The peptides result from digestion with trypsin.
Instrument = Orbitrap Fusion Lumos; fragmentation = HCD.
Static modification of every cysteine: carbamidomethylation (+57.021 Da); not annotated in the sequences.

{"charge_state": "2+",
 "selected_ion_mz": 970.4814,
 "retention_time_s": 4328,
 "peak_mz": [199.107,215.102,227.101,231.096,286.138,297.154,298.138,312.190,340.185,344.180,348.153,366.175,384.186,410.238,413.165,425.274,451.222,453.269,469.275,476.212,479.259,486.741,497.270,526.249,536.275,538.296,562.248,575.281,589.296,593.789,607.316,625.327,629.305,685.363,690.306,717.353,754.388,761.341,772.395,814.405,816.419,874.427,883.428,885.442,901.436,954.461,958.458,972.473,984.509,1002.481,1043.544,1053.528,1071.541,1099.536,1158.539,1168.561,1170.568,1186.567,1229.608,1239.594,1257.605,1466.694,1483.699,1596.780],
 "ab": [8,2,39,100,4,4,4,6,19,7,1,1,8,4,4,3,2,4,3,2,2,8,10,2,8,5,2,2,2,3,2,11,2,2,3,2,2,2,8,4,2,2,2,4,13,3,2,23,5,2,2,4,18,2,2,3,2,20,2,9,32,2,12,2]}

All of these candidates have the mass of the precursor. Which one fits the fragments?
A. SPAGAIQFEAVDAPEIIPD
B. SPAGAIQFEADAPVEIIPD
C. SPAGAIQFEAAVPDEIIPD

A, sequence SPAGAIQFEAVDAPEIIPD. The counts of b and y ions that match are 15 for A, 12 for B and 11 for C.

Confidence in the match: secure
Assigned peaks: 231.10: y2; 344.18: y3; 754.39: y7; 1168.56: y11; 384.19: b5; 497.27: b6; 625.33: b7; 772.40: b8; 901.44: b9; 972.47: b10; 1071.54: b11; 1186.57: b12; 1257.61: b13; 1483.70: b15; 1596.78: b16; 366.18: b5-H2O; 479.26: b6-H2O; 607.32: b7-H2O; 883.43: b9-H2O; 954.46: b10-H2O; 1053.53: b11-H2O; 1239.59: b13-H2O; 469.28: a6; 1043.54: a11; 1229.61: a13; 199.11: internal-PE-CO; 215.10: internal-VD; 227.10: internal-PE; 286.14: internal-AVD; 297.15: internal-PAGA; 298.14: internal-APE; 340.19: internal-PEI; 348.15: internal-FEA; 410.24: internal-PAGAI; 413.17: internal-DAPE; 453.27: internal-PEII; 476.21: internal-QFEA; 538.30: internal-PAGAIQ